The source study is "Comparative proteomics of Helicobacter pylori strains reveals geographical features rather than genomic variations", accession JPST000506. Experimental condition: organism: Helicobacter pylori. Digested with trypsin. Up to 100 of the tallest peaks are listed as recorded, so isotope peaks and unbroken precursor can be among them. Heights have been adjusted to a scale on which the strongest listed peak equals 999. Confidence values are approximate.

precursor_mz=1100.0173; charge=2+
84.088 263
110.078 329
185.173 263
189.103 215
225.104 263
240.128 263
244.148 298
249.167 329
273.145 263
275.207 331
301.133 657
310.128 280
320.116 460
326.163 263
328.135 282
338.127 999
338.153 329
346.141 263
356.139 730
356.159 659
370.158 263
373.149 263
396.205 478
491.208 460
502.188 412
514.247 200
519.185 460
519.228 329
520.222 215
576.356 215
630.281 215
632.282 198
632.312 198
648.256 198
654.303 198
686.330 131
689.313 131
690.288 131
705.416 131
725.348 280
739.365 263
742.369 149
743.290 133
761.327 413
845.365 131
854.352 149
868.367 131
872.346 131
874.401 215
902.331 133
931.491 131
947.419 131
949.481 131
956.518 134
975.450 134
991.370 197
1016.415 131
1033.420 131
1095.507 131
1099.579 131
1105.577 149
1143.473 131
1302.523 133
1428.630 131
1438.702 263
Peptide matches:
- MSHYIELTEENFESTIKK (prob. 0.99)
Error: -16.6 ppm
Backbone bonds with an ion: 9 of 17
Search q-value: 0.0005
Source protein: Thioredoxin (trxA, P66928)
Precursor neutral mass: 2198.020 Da
Residues whose order the peaks leave open: M1-H3, E9-F12, S14-I16
What each peak is:
275.207,y2
576.356,y5
705.416,y6
1438.702,y12
356.139,b3
519.185,b4
632.282,b5
761.327,b6
874.401,b7
975.450,b8
949.481,y8-NH3
654.303,y11-H2O++
338.127,b3-H2O
743.290,b6-H2O
328.135,a3
491.208,a4